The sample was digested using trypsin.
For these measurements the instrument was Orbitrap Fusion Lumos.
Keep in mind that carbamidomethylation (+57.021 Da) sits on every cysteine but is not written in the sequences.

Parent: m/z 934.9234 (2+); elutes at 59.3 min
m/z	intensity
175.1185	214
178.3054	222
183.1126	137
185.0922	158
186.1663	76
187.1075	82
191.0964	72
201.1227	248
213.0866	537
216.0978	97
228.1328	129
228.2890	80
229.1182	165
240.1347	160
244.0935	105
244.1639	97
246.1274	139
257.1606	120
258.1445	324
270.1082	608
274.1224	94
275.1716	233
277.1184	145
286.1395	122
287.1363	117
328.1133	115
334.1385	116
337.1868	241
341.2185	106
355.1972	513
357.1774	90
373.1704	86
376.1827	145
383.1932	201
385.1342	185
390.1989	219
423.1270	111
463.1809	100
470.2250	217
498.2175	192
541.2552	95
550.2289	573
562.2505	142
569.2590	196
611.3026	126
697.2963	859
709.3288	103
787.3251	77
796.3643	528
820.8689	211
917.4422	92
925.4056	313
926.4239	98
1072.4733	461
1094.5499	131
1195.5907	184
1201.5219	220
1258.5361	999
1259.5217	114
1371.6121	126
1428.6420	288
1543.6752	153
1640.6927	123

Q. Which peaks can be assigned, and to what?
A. y(2) 275.1716 | y(3) 390.1989 | y(4) 550.2289 | y(5) 697.2963 | y(6) 796.3643 | y(7) 925.4056 | y(8) 1072.4733 | y(9) 1201.5219 | y(10) 1258.5361 | y(11) 1371.6121 | y(12) 1428.6420 | y(13) 1543.6752 | y(14)²⁺ 820.8689 | b(2) 229.1182 | b(5) 498.2175 | b(6) 611.3026 | y(2)-H2O 257.1606 | y(2)-NH3 258.1445 | y(3)-NH3 373.1704 | a(2) 201.1227 | a(5) 470.2250 | internal DP-CO 185.0922 | internal DP 213.0866 | internal DQ-CO 216.0978 | internal GLG 228.1328 | internal DQ 244.0935 | internal PDG 270.1082 | internal EF 277.1184 | internal DGL 286.1395 | internal DPD 328.1133 | internal GEF 334.1385 | internal GLGE 357.1774 | internal PDGL 383.1932 | internal DPDG 385.1342 | internal GEFE 463.1809 | internal PDGLGE 569.2590

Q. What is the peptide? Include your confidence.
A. IDPDGLGEFEVFCDQK
How sure: 99%
Runners-up: -

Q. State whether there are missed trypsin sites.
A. The peptide contains none.

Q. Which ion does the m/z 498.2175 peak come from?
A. What appears at m/z 498.2175 is b(5), namely the first 5 residues (IDPDG), charge 1+.

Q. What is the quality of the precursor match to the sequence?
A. By calculation the m/z is 934.9222, which means an error of +1.3 ppm.

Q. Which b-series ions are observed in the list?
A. b2, b5 and b6.